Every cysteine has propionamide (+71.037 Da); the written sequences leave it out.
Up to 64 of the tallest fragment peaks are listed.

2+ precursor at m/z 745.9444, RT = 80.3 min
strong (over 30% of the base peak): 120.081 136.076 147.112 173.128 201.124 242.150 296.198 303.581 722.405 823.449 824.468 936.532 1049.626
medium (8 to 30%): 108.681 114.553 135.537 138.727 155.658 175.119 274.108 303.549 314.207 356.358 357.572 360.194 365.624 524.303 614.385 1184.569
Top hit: SLLQLLTPTYITK [99%]
Modifications: none
Precursor mass error: -0.9 ppm
Explained intensity: 63%
Cleavages seen: 8 of 12
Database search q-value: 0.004
Peptide ends: one end was not made by the enzyme
Order not shown by the fragments: S1-L2, P8-T9, Y10-T12
Annotation: {"immonium Y": 136.076, "y1": 147.112, "a2": 173.128, "b2": 201.124, "LQ internal": 242.150, "b3-18": 296.198, "b3": 314.207, "y4": 524.303, "y6": 722.405, "y7": 823.449, "y8": 936.532, "y9": 1049.626}

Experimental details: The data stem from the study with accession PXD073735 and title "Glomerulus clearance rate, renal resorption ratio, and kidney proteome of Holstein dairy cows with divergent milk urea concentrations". Source species: Bos taurus. The sample: strain: German Holstein; material: kidney cortex and medulla; medium: total mixed ration, 15% crude protein. The peptides come from proteins digested with trypsin. Spectra were acquired on Q Exactive HF.